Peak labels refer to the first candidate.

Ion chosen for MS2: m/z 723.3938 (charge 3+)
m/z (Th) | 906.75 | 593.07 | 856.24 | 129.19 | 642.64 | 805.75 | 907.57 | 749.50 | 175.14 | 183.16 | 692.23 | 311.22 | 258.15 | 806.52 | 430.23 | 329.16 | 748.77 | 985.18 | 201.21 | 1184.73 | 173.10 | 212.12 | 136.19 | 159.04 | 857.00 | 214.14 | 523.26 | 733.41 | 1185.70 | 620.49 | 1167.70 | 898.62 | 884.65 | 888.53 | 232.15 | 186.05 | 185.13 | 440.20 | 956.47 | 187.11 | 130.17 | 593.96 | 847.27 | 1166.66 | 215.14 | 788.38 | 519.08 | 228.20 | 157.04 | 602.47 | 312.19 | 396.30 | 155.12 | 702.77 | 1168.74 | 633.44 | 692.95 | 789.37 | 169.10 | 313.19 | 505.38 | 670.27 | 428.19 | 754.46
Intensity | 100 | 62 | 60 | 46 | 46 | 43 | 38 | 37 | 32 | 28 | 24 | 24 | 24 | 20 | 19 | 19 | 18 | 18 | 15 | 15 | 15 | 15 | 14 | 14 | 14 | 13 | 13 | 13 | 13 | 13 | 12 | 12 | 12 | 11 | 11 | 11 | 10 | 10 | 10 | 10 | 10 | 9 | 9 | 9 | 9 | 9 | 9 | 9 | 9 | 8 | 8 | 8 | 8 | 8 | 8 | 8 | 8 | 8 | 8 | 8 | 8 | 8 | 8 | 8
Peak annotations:
a(2) 173.10
y(1) 175.14
b(2)-H2O 183.16
b(2) 201.21
b(3) 258.15
y(3) 430.23
b(5)-H2O 440.20
y(11)^2 593.07
y(12)^2 642.64
y(6)-NH3 670.27
y(13)^2 692.23
y(7) 788.38
y(15)^2 805.75
y(16)^2 856.24
y(17)^2 906.75
y(18)^2 or y(9)-H2O 956.47
y(11) 1184.73
y(11) isotope 1185.70
Likeliest peptide: EAGVTTLNVVPIGETAADRVR
Estimated probability: 0.99
Modifications: none
Mass error: -0.1 ppm
Protein: Luciferase-like oxidoreductase (MSMEI_6425, I7GFZ2)
Organism: Mycolicibacterium smegmatis
Observed mass: 2167.160 Da
Order not shown by the fragments: E1-A2, L7-N8, P11-E14, T15-D18, R19-V20

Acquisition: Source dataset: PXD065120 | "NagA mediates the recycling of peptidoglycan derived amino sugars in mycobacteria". Biological source: Mycolicibacterium smegmatis. Experimental condition: material: whole cells; medium: Middlebrook 7H9; time: mid-exponential phase (OD600 0.8); genotype: wild type. Enzymatic digestion was performed using trypsin. Source instrument: Orbitrap Fusion. Low-resolution MS/MS; allow 0.5 m/z on fragment masses.